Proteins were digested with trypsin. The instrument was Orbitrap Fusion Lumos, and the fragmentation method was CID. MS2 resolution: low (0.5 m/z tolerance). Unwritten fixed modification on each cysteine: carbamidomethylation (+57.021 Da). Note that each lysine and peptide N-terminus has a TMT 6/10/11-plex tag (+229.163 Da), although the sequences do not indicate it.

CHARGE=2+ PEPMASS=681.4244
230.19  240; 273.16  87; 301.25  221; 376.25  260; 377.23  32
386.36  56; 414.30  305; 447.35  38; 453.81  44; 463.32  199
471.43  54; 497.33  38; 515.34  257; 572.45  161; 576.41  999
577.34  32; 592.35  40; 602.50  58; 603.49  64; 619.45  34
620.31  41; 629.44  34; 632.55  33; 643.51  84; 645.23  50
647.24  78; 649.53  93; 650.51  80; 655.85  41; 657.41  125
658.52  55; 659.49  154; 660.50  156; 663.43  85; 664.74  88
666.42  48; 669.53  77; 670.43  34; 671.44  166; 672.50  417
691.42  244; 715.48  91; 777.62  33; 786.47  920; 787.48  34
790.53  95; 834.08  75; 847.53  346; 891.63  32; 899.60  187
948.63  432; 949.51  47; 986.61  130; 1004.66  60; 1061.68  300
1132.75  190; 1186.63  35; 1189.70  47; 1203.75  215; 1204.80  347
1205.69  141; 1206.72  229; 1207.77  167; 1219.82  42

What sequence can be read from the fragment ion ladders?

The precursor ion (m/z 681.4244, charge 2+) has a neutral mass of 1360.834 Da.

With water plus a proton (19.018) as the starting point, the y ladder from the C-terminus reads:
y1 376.25: +357.23 = K(+229.16)
y2 463.32: +87.07 = S
y3 576.41: +113.09 = L/I
y4 691.42: +115.01 = D
y5 790.53: +99.11 = V
y6 847.53: +57.00 = G
y7 948.63: +101.10 = T
y8 1061.68: +113.05 = L/I
Last y ion to MH+: 300.16 = A with the terminal +229.16

From a start of one proton (1.007), the b ions read from the N-terminal end:
b1 301.25: +300.24 = A with the terminal +229.16
b2 414.30: +113.05 = L/I
b3 515.34: +101.04 = T
b4 572.45: +57.11 = G
b5 671.44: +98.99 = V
b6 786.47: +115.03 = D
b7 899.60: +113.13 = L/I
b8 986.61: +87.01 = S
Interval from the last b ion to the full peptide (MH+ less H2O): 357.22 = K(+229.16)

Answer: the peptide is ALTGVDLSK, with calculated mass 1360.833 Da. The mass differences alone cannot distinguish L from I.

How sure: firm, 99%
Fragment matches: y3 = 576.41, b6 = 786.47, y7 = 948.63, p-H2O++ = 672.50, y6 = 847.53, b2 = 414.30, y8 = 1061.68, y1 = 376.25, b3 = 515.34, y4 = 691.42, b1 = 301.25, y2 = 463.32, b7 = 899.60, b5 = 671.44, b4 = 572.45, b8 = 986.61, y5 = 790.53, a1 = 273.16, a2 = 386.36, y7 isotope = 949.51, b3-H2O = 497.33, b6 isotope = 787.48, y1 isotope = 377.23, y3 isotope = 577.34